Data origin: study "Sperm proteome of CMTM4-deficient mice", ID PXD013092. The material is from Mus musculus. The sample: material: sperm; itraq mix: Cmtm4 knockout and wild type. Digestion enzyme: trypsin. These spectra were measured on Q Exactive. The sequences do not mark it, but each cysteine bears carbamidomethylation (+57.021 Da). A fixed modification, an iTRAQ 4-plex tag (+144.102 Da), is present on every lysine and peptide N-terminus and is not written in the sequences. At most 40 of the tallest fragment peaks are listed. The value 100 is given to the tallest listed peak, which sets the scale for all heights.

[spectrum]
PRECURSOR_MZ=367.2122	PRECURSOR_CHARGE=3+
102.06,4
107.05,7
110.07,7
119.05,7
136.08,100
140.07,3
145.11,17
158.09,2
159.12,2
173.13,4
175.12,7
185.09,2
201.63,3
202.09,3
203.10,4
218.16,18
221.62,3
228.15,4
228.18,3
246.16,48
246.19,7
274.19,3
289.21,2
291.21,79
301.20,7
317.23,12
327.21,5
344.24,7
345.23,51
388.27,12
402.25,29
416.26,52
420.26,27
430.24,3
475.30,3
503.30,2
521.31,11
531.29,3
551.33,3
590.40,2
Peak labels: y1 at 291.21, y2 at 420.26, y3 at 521.31, b1 at 246.16, b2 at 345.23, b3 at 416.26, y1-17 at 274.19, y2-18 at 402.25, y2-18^2 at 201.63, y3-18 at 503.30, b2-18 at 327.21, a1 at 218.16, a2 at 317.23, a3 at 388.27, E immonium at 102.06, Y immonium at 136.08, tag ion at 145.11
Possible sequences:
  TVAYTEK (prob. 98%)
Mods: only the fixed ones
Chemical formula: C44[13C]6H82N10[15N]2O15
Calculated mass: 1098.6165 Da
Mass error: -1.5 ppm
Bond coverage: 6 of 6
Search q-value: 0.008
Protein match: Protein disulfide-isomerase A3 (Pdia3, P27773)
Position in protein: 219-225
Organism: Mus musculus
Observed mass: 1098.615 Da
Order not shown by the fragments: none